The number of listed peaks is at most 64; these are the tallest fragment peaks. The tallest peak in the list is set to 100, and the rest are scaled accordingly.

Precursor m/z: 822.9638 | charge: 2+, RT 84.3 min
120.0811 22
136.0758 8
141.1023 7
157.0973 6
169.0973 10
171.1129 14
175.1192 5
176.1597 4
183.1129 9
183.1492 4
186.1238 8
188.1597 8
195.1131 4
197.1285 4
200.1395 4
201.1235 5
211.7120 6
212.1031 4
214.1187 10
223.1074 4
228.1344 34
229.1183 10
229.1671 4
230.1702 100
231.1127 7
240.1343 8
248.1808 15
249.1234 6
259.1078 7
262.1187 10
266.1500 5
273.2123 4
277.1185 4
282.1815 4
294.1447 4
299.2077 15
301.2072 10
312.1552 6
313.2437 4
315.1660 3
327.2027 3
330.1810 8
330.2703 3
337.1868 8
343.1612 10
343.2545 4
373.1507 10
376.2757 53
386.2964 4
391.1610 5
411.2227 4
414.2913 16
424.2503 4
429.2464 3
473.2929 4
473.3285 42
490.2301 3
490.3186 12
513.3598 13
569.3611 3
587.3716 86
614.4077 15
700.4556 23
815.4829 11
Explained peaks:
376.2757 → y1+
490.3186 → y2+
587.3716 → y3+
700.4556 → y4+
815.4829 → y5+
171.1129 → b2+
228.1344 → b3+
327.2027 → b4+
473.2929 → y2-NH3+
569.3611 → y3-H2O+
200.1395 → a3+
299.2077 → a4+
214.1187 → internal GGV
343.1612 → internal NID
373.1507 → internal EFN-H2O
391.1610 → internal EFN
490.2301 → internal VEFN
120.0811 → immonium F
230.1702 → whole tag
Leading candidate: LGGVEFNIDLPNK(tmt)
Reliability: confident
Modifications: a TMT 6/10/11-plex tag on K13
Elemental formula: C72[13C]4H122N17[15N]O22
Monoisotopic mass: 1643.9086 Da
Precursor mass error: +2.7 ppm
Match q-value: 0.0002
Order not fixed by the main ion series: L1-G2, E5-I8

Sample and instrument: Organism of origin: Mus musculus. Mice were colonized from birth with the minimal microbiota Oligo-MM with or without Extibacter muris and fed a low-fat or high-fat diet for eight weeks. Liver proteomes were measured by TMT-labelled untargeted proteomics to assess the effect of E. muris colonization. Sample details: material: liver. Peptides were produced with trypsin as the protease. Measured on Q Exactive HF.